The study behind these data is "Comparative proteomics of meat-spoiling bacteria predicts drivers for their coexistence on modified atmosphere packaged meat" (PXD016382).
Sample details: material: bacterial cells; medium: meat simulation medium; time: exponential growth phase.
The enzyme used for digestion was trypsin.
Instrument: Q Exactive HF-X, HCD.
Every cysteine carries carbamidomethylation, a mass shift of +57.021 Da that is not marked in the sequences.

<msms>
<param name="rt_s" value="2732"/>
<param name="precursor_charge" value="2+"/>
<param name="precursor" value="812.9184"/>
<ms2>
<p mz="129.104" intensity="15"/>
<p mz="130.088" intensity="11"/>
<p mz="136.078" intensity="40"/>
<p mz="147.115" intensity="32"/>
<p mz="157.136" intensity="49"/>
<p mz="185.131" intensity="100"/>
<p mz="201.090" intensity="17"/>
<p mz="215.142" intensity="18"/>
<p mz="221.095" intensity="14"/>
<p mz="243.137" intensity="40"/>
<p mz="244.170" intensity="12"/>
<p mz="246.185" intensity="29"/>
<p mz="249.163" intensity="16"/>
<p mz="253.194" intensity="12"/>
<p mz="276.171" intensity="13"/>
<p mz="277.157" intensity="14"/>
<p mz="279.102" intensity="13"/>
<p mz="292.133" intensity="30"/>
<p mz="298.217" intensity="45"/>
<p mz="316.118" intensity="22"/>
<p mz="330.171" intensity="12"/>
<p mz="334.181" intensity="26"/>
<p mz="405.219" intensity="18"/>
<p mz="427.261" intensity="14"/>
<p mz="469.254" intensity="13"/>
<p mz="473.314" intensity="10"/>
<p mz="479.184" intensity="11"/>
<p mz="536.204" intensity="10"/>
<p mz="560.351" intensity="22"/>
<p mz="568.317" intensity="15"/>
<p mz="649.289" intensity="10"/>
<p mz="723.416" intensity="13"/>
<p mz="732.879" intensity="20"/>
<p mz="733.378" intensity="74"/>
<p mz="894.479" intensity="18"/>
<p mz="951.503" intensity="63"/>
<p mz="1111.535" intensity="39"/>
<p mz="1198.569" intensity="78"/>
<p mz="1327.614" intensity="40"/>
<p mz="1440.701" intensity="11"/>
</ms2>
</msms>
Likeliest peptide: ALLESCGGNYSNIVK (99%)
PTMs: only the fixed ones; Error: +18.2 ppm; Intensity explained: 66%; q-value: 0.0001; Measured neutral mass: 1623.822 Da
Peaks accounted for: 185.13 is b2, 1198.57 is y11, 951.50 is y9, 157.14 is a2, 298.22 is b3, 136.08 is imm(Y), 243.14 is internal LE, 1327.61 is y12, 1111.54 is y10, 147.12 is y1, 246.19 is y2, 560.35 is y5, 894.48 is y8, 215.14 is internal LE-CO, 129.10 is y1-H2O, 427.26 is b4, 723.42 is y6, 330.17 is internal LES, 130.09 is y1-NH3, 1440.70 is y13, 473.31 is y4